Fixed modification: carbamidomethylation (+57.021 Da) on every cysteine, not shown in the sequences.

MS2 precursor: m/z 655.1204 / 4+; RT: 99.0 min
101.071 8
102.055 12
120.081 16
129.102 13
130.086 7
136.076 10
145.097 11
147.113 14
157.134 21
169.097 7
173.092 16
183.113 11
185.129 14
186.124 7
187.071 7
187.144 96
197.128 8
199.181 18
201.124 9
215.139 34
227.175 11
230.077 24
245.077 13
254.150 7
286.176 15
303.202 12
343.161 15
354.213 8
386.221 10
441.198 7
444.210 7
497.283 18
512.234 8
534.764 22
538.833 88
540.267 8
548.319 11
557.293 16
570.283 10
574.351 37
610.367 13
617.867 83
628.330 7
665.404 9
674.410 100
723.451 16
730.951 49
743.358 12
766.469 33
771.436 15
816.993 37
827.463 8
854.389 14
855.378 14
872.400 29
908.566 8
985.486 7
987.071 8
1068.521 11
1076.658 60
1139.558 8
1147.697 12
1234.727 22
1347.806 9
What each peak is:
mz,ion
102.055,imm(E)
145.097,int(TA-CO)
157.134,int(LA-CO)
169.097,int(AP)
173.092,int(TA)
183.113,int(LS-H2O)
185.129,int(LA)
186.124,y2-H2O
187.071,int(AD)
187.144,a2
197.128,b2-H2O
199.181,int(IL-CO)
201.124,int(LS)
215.139,b2
227.175,int(IL)
230.077,int(DN)
245.077,int(DE)
286.176,y3-NH3
303.202,y3
343.161,int(LDN)
444.210,b4
497.283,y5
538.833,y11++
540.267,b5-NH3
557.293,b5
574.351,y12++
617.867,y13++
628.330,b6
665.404,y14-H2O++
674.410,y14++
730.951,y15++
743.358,b7
766.469,y16++
816.993,y17++
854.389,b8-H2O
855.378,b8-NH3
872.400,b8
908.566,y9
985.486,b9
1068.521,b10-H2O
1076.658,y11
1139.558,b11-H2O
1147.697,y12
1234.727,y13
1347.806,y14
Top hit: TLDNLADELTAILSAPAKLIGHGVKG - 98%
Mods: none
Theoretical neutral mass: 2616.4487 Da
Mass error: +1.5 ppm
Share of listed intensity explained: 84%
Backbone bonds with an ion: 16 of 25
From protein: Guanylate-binding protein 6 (GBP6, Q6ZN66)
Species: Homo sapiens
Neutral mass: 2616.452 Da
Order not shown by the fragments: T1-L2, D3-N4, P16-A17, K18-G21, H22-G23, V24-G26

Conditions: Species: Homo sapiens. Conditions of this sample: material: saliva; clinical group: healthy; fraction: 5. Fragmentation technique: HCD.